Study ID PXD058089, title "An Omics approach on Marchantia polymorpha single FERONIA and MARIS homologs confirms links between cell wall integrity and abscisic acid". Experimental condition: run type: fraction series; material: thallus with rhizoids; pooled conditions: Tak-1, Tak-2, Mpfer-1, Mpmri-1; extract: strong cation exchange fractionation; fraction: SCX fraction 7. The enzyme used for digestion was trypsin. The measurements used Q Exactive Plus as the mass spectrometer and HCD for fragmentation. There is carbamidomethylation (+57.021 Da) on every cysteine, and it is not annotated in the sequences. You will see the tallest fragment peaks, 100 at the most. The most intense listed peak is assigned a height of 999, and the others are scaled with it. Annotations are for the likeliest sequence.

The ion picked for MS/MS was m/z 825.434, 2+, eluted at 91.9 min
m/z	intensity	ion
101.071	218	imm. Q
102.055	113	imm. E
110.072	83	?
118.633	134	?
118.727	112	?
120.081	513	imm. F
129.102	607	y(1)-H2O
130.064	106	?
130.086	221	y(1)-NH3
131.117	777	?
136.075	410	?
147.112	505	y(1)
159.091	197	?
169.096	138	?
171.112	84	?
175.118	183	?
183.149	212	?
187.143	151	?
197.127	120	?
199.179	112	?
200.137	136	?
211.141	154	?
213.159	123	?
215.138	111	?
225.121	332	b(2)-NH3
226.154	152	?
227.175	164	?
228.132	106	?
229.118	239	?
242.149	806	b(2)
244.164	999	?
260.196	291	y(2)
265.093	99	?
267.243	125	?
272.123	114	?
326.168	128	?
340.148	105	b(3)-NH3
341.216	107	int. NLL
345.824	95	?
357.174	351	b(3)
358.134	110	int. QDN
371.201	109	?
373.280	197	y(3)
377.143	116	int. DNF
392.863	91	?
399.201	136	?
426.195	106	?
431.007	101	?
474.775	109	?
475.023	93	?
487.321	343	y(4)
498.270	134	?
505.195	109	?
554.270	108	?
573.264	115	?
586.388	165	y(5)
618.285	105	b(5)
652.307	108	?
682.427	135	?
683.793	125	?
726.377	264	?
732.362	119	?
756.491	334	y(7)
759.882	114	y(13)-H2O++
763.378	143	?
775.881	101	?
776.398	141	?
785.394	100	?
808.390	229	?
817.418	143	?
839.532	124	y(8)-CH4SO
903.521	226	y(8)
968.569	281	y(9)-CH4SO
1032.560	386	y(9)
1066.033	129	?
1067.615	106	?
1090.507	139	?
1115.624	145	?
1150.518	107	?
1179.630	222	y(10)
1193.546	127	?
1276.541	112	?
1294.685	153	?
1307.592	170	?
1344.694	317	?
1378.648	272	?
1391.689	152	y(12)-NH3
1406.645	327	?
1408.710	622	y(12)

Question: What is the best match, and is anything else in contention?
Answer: {"LQDNFEM[+15.9949]GLVNLLK": "99%"}

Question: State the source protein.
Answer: starch synthase (AXG93_3384s1460, A0A176WH60), residues 393 to 406.

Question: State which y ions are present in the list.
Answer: y1, y2, y3, y4, y5, y7, y8, y9, y10 and y12.

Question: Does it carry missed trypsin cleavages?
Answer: No missed cleavages.